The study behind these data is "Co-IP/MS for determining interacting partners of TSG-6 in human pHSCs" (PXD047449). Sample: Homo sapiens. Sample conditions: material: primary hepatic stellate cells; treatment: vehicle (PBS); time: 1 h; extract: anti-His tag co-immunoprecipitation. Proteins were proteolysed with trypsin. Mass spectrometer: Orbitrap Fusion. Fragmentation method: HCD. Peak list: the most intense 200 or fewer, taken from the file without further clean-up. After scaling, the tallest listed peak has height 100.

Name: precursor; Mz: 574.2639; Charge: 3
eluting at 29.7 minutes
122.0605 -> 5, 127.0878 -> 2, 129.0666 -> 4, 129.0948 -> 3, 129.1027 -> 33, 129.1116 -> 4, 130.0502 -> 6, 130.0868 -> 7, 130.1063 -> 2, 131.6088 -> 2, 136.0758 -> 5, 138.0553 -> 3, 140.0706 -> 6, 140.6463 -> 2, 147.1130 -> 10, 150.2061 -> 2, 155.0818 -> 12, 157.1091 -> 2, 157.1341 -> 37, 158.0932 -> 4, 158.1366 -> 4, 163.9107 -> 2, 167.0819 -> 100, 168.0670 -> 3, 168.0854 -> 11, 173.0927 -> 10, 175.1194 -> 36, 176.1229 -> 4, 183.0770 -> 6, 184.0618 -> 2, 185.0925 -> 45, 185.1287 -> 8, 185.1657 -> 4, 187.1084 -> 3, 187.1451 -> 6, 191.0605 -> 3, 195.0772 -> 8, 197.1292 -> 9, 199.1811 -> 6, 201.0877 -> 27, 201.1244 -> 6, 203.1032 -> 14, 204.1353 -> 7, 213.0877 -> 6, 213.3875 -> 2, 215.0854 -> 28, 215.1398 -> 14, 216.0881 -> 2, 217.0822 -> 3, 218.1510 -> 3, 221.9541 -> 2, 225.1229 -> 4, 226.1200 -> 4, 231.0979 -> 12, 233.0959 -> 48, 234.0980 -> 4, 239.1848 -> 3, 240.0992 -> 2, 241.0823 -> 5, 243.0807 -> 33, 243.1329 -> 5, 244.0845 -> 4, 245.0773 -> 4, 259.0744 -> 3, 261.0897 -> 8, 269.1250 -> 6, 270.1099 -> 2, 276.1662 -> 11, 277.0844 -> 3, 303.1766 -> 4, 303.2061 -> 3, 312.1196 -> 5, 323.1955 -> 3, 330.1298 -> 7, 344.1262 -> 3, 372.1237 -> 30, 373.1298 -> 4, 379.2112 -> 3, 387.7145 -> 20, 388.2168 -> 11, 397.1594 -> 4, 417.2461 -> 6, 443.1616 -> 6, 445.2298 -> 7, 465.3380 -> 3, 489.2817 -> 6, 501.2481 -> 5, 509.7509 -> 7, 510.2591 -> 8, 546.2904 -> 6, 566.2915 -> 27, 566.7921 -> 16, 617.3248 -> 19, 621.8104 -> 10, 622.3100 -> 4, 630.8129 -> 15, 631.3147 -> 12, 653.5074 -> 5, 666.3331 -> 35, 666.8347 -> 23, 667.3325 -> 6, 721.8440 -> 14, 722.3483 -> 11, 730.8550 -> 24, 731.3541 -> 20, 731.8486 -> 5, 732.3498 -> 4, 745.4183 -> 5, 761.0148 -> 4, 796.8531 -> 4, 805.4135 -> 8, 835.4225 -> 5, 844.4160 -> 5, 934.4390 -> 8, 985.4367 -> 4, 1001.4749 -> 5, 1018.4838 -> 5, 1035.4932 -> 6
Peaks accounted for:
- 175.1194: y1
- 303.1766: y2
- 489.2817: y3
- 323.1955: y4²⁺
- 387.7145: y5²⁺
- 445.2298: y6²⁺
- 1018.4838: y7
- 509.7509: y7²⁺
- 566.2915: y8²⁺
- 630.8129: y9²⁺
- 666.3331: y10²⁺
- 730.8550: y11²⁺
- 261.0897: b2
- 157.1091: y1-H2O
- 158.0932: y1-NH3
- 1001.4749: y7-NH3
- 621.8104: y9-H2O²⁺
- 721.8440: y11-H2O²⁺
- 243.0807: b2-H2O
- 372.1237: b3-H2O
- 443.1616: b4-H2O
- 233.0959: a2
- 312.1196: int. EAE-H2O
- 330.1298: int. EAE
- 176.1229: y1 13C
- 234.0980: a2 13C
- 244.0845: b2-H2O 13C
- 373.1298: b3-H2O 13C
- 388.2168: y5²⁺ 13C
- 566.7921: y8²⁺ 13C
- 622.3100: y9-H2O²⁺ 13C
- 631.3147: y9²⁺ 13C
- 666.8347: y10²⁺ 13C
- 667.3325: y10²⁺ 13C2
- 722.3483: y11-H2O²⁺ 13C
- 731.3541: y11²⁺ 13C
Top hit: EMEAELEDERK[Carboxymethyl]QR
Confidence: leaning
Neutral mass: 1719.770 Da